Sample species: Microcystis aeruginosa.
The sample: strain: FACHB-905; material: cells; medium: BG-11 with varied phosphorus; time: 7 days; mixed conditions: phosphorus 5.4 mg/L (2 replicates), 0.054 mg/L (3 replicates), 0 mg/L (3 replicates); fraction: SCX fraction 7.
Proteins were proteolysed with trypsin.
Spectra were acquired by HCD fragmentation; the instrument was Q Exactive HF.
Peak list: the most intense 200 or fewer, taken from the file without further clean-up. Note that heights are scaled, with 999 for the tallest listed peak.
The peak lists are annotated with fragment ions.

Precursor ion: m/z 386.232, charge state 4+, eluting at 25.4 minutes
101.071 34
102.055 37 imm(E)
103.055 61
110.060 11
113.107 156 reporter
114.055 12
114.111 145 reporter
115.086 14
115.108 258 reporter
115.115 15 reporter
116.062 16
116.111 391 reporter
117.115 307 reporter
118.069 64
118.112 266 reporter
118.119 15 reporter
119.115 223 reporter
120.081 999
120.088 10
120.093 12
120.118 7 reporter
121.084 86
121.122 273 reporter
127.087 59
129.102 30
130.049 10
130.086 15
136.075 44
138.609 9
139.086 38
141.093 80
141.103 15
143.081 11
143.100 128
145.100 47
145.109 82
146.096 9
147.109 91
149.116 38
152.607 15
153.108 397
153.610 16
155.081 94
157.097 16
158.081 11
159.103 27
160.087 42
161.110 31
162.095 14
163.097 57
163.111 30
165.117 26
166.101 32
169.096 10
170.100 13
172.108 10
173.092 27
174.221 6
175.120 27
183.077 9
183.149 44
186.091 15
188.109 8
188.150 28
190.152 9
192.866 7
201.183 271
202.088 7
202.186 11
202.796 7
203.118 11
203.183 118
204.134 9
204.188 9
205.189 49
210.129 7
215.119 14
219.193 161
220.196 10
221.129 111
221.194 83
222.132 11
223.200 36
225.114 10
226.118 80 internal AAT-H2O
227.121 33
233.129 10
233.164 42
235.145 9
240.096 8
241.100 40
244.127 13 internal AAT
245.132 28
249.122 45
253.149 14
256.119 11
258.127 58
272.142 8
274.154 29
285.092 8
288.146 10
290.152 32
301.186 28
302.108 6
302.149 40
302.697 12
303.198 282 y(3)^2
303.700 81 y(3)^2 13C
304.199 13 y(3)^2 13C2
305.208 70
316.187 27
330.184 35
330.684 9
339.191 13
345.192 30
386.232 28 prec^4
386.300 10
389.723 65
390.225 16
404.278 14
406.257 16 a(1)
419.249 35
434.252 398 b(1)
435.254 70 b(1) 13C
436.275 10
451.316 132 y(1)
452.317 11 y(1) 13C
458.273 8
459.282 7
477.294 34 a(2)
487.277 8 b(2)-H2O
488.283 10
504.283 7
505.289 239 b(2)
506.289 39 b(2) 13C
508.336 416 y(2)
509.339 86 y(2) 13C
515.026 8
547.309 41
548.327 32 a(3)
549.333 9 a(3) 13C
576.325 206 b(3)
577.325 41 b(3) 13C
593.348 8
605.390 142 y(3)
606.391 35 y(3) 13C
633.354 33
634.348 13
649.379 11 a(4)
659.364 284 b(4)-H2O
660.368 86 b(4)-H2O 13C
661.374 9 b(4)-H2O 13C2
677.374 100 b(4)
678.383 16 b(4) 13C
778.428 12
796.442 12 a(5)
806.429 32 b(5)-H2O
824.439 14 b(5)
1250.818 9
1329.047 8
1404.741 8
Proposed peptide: [iTRAQ8plex]-EAATFIPGK[iTRAQ8plex] (confidence 99%)
Modifications: an iTRAQ 8-plex tag on the N-terminus and an iTRAQ 8-plex tag on K9; Chemical formula: C57[13C]14H116N16[15N]2O19; Explained intensity: 51%